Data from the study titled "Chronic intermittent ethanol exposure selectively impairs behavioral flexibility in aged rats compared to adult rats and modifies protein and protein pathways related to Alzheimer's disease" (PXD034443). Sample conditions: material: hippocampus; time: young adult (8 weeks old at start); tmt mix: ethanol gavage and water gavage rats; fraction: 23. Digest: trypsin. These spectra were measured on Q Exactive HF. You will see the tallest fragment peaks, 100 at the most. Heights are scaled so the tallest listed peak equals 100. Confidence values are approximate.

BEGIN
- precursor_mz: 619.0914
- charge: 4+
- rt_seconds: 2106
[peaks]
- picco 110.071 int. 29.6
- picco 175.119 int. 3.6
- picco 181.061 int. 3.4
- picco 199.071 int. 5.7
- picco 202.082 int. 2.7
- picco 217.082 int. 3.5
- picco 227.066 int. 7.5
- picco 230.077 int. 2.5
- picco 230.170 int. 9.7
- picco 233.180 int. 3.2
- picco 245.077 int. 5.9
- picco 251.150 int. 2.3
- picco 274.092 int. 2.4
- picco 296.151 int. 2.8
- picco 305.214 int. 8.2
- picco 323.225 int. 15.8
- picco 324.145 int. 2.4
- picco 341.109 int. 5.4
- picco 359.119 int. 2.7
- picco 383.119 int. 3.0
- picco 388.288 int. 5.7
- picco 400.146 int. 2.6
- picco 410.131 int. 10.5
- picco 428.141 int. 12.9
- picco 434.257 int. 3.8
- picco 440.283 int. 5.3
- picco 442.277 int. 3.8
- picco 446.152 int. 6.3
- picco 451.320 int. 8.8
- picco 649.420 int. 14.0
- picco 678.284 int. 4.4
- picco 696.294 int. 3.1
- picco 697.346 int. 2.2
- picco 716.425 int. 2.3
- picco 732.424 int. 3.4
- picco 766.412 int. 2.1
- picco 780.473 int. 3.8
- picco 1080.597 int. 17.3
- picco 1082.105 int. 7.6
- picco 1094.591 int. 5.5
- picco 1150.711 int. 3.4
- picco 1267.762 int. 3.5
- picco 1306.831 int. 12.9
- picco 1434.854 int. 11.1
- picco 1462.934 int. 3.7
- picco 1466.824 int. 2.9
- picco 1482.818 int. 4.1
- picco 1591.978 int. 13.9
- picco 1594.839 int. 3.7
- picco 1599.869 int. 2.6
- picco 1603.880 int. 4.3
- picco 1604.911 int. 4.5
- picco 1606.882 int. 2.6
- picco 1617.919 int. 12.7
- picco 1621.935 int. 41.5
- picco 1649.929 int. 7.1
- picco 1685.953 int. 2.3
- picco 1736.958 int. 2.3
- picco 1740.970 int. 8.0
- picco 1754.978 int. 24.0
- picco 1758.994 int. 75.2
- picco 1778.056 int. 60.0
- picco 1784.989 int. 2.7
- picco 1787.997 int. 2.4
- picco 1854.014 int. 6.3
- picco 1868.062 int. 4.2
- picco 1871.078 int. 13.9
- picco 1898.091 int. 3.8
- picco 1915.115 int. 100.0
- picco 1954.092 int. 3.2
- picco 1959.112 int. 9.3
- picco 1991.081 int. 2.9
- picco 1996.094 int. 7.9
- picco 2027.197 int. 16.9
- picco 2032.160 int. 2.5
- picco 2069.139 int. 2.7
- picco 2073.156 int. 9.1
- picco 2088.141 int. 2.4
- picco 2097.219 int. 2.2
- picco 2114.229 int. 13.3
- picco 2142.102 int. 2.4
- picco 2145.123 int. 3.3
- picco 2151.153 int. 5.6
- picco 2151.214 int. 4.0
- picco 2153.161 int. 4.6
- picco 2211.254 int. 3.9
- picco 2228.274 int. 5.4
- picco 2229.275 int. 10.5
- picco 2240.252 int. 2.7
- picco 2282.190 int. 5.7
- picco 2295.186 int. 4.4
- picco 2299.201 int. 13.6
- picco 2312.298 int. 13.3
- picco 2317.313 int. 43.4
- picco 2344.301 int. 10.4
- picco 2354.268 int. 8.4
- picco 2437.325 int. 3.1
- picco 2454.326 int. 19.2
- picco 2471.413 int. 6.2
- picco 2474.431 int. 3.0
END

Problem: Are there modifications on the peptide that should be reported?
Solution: Yes, a TMTpro tag on K12 and a TMTpro tag on K15.

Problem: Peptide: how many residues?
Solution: 15 amino acid residues.

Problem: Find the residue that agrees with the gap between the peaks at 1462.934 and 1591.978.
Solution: Measured gap 129.044 versus residue mass 129.043: a match to glutamate (E).

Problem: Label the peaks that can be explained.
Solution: 110.071 [imm(H)], 217.082 [a2], 227.066 [b2-H2O], 245.077 [b2], 305.214 [tag ion], 341.109 [b3-H2O], 359.119 [b3], 428.141 [b4-H2O], 446.152 [b4], 451.320 [y1], 649.420 [y3], 678.284 [b6-H2O], 696.294 [b6], 1306.831 [y6], 1462.934 [y7], 1591.978 [y8], 1778.056 [y9], 1898.091 [y10-NH3], 1915.115 [y10], 2097.219 [y12-H2O], 2211.254 [y13-H2O], 2229.275 [y13], 2344.301 [y14]

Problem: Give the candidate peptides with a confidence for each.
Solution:
1. EDNSIHWERPQK[+304.2071]PTK[+304.2071] - confident, 99%